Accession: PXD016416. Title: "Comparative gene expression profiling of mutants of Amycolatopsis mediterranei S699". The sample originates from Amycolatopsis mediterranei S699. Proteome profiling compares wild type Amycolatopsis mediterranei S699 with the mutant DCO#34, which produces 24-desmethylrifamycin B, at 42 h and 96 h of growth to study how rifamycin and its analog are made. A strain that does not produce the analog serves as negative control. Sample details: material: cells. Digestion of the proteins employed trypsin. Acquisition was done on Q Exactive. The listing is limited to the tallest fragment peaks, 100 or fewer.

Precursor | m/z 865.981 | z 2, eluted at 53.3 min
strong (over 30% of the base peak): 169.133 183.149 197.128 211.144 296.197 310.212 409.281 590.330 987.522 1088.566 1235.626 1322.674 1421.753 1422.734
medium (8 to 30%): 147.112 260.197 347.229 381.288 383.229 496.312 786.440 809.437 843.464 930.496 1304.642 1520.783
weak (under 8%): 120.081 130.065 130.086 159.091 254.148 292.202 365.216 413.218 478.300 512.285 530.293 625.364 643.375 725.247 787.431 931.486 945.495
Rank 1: LPVVSFTGSGPVGWSLK - 99%
PTMs: none; Molecular formula: C82H127N19O22; Monoisotopic mass: 1729.9403 Da; Intensity explained: 93%; Backbone bonds with an ion: 14 of 16; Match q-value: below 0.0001; Species: Amycolatopsis mediterranei; Neutral mass: 1729.947 Da; Order taken from the database: P11-V12, G13-W14
Peak labels:
120.08 → imm(F)
130.09 → y1-NH3
147.11 → y1
159.09 → imm(W)
169.13 → int(PV-CO)
183.15 → a2
197.13 → int(PV)
211.14 → b2
254.15 → int(GPV)
260.20 → y2
292.20 → b3-H2O
296.20 → int(PVV)
310.21 → b3
347.23 → y3
381.29 → a4
383.23 → int(PVVS)
409.28 → b4
478.30 → b5-H2O
496.31 → b5
530.29 → int(PVVSF)
590.33 → y5
625.36 → b6-H2O
643.38 → b6
786.44 → y7
809.44 → y16²⁺
843.46 → y8
930.50 → y9
945.50 → b10
987.52 → y10
1088.57 → y11
1235.63 → y12
1304.64 → y13-H2O
1322.67 → y13
1421.75 → y14
1520.78 → y15